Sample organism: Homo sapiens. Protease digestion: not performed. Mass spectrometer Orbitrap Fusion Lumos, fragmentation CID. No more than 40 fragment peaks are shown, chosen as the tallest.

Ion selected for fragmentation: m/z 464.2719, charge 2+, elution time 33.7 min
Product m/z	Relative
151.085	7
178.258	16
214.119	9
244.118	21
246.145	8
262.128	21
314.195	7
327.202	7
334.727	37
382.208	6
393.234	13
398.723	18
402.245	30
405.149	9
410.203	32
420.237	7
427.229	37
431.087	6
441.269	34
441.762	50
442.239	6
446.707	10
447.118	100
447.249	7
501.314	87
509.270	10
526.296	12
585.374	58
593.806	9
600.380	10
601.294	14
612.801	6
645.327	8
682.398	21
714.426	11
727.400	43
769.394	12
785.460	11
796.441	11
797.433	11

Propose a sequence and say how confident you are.
AAANVVRNI 0.99

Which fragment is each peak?
214.119	b3
246.145	y2
393.234	y7^2+
398.723	b8^2+
402.245	y3
410.203	b5-17
420.237	y8-17^2+
427.229	b5
501.314	y4
509.270	b6-17
526.296	b6
600.380	y5
682.398	b7
714.426	y6
785.460	y7
796.441	b8

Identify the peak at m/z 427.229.
The peak at m/z 427.229 is assigned to b5, which represents the first 5 residues (AAANV), charge 1+.

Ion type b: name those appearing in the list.
b3, b5, b6, b7 and b8.

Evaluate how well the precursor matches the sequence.
Computed m/z 464.2722, giving -0.6 ppm error.

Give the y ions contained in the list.
y2, y3, y4, y5, y6 and y7.